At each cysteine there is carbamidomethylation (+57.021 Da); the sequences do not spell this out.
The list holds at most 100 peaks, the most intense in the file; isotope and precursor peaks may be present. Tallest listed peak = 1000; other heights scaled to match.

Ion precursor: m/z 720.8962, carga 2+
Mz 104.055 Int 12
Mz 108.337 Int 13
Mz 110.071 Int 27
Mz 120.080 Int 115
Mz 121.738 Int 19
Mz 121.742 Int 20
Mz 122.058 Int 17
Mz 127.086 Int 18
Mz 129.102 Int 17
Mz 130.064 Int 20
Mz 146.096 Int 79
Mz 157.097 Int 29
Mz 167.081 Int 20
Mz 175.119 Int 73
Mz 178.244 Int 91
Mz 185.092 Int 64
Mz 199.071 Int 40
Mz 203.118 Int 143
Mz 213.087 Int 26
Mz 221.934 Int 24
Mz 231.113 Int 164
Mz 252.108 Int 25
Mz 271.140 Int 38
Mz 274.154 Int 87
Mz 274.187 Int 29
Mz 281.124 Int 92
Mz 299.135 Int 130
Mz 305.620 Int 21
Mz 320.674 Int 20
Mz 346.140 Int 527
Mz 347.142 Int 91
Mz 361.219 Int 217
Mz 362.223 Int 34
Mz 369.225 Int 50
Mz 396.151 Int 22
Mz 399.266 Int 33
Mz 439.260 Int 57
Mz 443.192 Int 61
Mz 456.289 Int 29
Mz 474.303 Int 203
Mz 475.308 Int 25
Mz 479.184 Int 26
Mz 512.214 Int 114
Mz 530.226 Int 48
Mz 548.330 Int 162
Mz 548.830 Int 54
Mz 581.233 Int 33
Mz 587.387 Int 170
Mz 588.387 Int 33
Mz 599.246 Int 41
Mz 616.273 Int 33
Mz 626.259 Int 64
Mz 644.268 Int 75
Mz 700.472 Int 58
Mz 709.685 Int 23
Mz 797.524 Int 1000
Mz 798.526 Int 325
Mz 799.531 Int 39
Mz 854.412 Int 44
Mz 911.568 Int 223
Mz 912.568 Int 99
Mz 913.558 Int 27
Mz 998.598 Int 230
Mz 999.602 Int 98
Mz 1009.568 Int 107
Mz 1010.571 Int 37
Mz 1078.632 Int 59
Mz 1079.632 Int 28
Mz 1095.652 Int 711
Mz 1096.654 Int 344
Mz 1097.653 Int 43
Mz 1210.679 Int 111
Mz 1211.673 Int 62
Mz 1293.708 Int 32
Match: [+26.0157]-FGDPSNPLLLSVR - 85%
PTMs: an acetaldehyde adduct on the N-terminus | Error: +0.4 ppm | Explained intensity: 87%
Fragment ions: immonium F (120.080), a1 (146.096), int PS-CO (157.097), int PS-H2O (167.081), y1 (175.119), int PS (185.092), a2 (203.118), int DP (213.087), b2 (231.113), y2 (274.187), int PSN-H2O (281.124), int PSN (299.135), b3 (346.140), b3 13C (347.142), y3 (361.219), y3 13C (362.223), y7++ (399.266), b4 (443.192), y8++ (456.289), y4 (474.303), y4 13C (475.308), b5-H2O (512.214), b5 (530.226), y10++ (548.330), y10++ 13C (548.830), y5 (587.387), y5 13C (588.387), a6 (616.273), b6-H2O (626.259), b6 (644.268), y6 (700.472), y7 (797.524), y7 13C (798.526), y7 13C2 (799.531), b8 (854.412), y8 (911.568), y8 13C (912.568), y9 (998.598), y9 13C (999.602), y10-NH3 (1078.632), y10-NH3 13C (1079.632), y10 (1095.652), y10 13C (1096.654), y10 13C2 (1097.653), y11 (1210.679), y11 13C (1211.673)

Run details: The sample under study is from Prevotella intermedia ATCC 25611 = DSM 20706. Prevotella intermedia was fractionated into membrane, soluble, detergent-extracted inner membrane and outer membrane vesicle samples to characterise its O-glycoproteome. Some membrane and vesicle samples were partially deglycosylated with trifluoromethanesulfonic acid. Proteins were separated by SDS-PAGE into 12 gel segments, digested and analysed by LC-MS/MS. Cleaved with trypsin. The instrument was Orbitrap Fusion Lumos, and the fragmentation method was HCD.